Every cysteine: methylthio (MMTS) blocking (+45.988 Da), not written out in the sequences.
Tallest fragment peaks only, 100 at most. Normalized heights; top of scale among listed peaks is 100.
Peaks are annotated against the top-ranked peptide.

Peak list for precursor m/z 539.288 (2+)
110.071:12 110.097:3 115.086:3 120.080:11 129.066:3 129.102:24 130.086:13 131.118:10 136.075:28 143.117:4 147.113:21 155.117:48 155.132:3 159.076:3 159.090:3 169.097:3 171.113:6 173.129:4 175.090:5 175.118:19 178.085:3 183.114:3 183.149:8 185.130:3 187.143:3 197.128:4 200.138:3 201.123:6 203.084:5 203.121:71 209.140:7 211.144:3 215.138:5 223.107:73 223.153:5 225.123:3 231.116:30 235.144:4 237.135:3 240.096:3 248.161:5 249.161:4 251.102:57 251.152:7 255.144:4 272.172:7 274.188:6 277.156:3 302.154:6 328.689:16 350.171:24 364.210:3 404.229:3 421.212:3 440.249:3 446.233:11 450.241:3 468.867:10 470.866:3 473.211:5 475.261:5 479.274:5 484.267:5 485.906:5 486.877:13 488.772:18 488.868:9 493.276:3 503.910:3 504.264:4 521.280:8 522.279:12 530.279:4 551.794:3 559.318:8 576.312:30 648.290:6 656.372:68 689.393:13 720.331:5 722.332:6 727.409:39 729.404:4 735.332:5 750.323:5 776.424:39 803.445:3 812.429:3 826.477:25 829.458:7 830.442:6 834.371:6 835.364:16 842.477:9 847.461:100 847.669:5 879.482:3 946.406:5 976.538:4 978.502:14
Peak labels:
y1 +R	175.118
y2 +V	274.188
y4 +NS	475.261
y5 +T	576.312
y6 +I	689.393
y7 +S	776.424
y8 +A	847.461
y9 +M	978.502
b2 +VM	231.116
b3 +A	302.154
y8-H2O	829.458
y8-NH3	830.442
a2	203.121
precursor-H2O^2	530.279
Sequences that fit:
  VMASITNSVR 99%
Modified residues: none
Elemental formula: C44H80N14O15S
Intensity explained: 30%
Backbone bonds with an ion: 8 of 9
Measured neutral mass: 1076.561 Da

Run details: Digested with trypsin. The fragmentation method was HCD, and the measurements were made on Orbitrap Exploris 480.